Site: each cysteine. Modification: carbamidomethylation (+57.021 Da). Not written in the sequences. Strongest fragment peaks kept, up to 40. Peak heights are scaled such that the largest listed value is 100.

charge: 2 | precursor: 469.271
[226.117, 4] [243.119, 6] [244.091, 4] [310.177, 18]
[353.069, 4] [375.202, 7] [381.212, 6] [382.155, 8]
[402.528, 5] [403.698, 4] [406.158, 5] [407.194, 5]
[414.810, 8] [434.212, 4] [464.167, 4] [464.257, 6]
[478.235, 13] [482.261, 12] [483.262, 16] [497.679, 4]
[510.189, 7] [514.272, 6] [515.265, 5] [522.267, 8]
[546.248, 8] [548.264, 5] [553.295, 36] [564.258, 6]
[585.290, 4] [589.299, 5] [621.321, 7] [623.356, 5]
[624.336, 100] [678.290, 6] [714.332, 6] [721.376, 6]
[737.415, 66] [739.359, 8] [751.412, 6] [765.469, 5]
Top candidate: SLIAATAYK
Reliability: 99%
Molecular formula: C43H72N10O13
Calculated mass: 936.5280 Da
Share of listed intensity explained: 56%
Bond coverage: 6 of 8
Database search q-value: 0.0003
Protein: Magnesium and cobalt transport protein CorA (CCNA_03285, A0A0H3CBZ0)
Species: Caulobacter vibrioides
Observed mass: 936.527 Da
Matched peaks: 624.34 -> y6; 737.42 -> y7; 553.30 -> y5; 310.18 -> y2; 482.26 -> y4; 464.26 -> y4-H2O; 381.21 -> y3; 407.19 -> int. ATAY

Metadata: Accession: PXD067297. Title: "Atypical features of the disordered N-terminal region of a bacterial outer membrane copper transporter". The material is from Caulobacter vibrioides NA1000. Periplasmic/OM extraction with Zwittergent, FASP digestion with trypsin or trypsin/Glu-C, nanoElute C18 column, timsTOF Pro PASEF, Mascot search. The sample: strain: NA1000; medium: PYE. Peptides were generated by digestion with trypsin. Instrument used: timsTOF Pro.